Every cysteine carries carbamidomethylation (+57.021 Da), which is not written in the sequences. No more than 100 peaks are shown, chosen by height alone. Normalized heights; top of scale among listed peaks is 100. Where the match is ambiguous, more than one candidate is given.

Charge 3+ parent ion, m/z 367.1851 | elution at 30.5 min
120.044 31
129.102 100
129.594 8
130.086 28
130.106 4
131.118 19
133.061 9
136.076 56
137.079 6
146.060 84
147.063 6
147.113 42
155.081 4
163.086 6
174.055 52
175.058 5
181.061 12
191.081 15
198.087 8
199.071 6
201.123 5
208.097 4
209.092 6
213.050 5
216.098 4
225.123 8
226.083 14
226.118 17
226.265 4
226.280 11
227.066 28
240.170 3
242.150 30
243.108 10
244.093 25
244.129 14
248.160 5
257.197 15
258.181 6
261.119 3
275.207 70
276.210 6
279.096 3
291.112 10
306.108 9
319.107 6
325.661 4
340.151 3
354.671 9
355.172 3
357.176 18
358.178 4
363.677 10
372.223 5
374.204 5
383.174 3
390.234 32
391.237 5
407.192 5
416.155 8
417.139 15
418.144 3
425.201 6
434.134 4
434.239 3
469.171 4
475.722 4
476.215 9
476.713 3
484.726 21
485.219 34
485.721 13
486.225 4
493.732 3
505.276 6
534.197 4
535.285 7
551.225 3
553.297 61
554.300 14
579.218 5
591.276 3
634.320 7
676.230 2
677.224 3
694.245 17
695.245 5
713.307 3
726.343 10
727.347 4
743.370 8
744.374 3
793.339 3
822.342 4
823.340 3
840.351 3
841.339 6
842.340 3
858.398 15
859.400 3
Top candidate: IQDW[Trp->Kynurenin]YDKK - fairly high
Theoretical neutral mass: 1098.5346 Da
Precursor mass error: -1.0 ppm
Share of listed intensity explained: 53%
Cleavages seen: 7 of 7
Protein: Keratin, type I cytoskeletal 9 (KRT9, P35527)
Position in protein: 185-192
Residues the ladder does not order: none
Explained peaks:
y1-H2O+ 129.102
y2+ 275.207
y4+ 553.297
imm Y 136.076
y1+ 147.113
y7-NH3++ 485.219
y3+ 390.234
b2+ 242.150
y1-NH3+ 130.086
y7-H2O++ 484.726
b3+ 357.176
y6+ 858.398
y2-H2O+ 257.197
y4+ iso1 554.300
y7-NH3++ iso1 485.721
y5-NH3++ 363.677
y5-NH3+ 726.343
y2-NH3++ 129.594
y5+ 743.370
b2-NH3+ 225.123
y4-H2O+ 535.285
y2+ iso1 276.210
imm Y iso1 137.079
y2-NH3+ 258.181
y3+ iso1 391.237
int YDK 407.192
y3-H2O+ 372.223
y1-H2O+ iso1 130.106
y5-NH3+ iso1 727.347
b3+ iso1 358.178
int DW[Trp->Kynurenin]Y 469.171
y7-NH3++ iso2 486.225
y6+ iso1 859.400
y7++ 493.732
b3-NH3+ 340.151
y5+ iso1 744.374

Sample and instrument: The study's record names Synechocystis sp. PCC 6803 and Chlamydomonas reinhardtii. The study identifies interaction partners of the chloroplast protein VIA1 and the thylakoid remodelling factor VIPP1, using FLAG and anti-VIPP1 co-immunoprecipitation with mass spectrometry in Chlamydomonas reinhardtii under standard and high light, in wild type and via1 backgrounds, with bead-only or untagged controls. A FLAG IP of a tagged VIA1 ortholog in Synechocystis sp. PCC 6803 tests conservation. Experimental condition: extract: co-immunoprecipitation eluate, in-gel trypsin digest. Digestion: trypsin. Peptides were fragmented with HCD.